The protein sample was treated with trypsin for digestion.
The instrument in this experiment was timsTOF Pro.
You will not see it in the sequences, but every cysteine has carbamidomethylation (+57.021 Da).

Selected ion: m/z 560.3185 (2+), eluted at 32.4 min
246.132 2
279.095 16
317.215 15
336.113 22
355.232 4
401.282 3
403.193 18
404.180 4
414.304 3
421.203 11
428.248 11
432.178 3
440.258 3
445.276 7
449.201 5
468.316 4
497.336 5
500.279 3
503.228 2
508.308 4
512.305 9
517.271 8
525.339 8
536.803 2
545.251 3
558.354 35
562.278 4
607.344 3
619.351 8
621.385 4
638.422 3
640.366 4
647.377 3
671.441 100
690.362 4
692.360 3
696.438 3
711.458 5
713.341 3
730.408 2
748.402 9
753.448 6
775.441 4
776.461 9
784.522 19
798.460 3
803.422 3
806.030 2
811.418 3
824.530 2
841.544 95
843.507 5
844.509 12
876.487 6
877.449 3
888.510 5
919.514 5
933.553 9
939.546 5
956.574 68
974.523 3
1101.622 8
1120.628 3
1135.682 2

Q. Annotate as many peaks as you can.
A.
279.095,b2+
317.215,y3+
336.113,b3+
355.232,int. LLQ
421.203,a4+
428.248,y4-NH3+
445.276,y4+
449.201,b4+
468.316,int. ILLQ
558.354,y5+
562.278,b5+
671.441,y6+
784.522,y7+
803.422,b7+
824.530,y8-NH3+
841.544,y8+
939.546,y9-NH3+
956.574,y9+

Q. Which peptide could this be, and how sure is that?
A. YDGILLQIGK
Reliability: 0.99
Could also be: -

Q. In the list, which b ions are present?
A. b2, b3, b4, b5 and b7.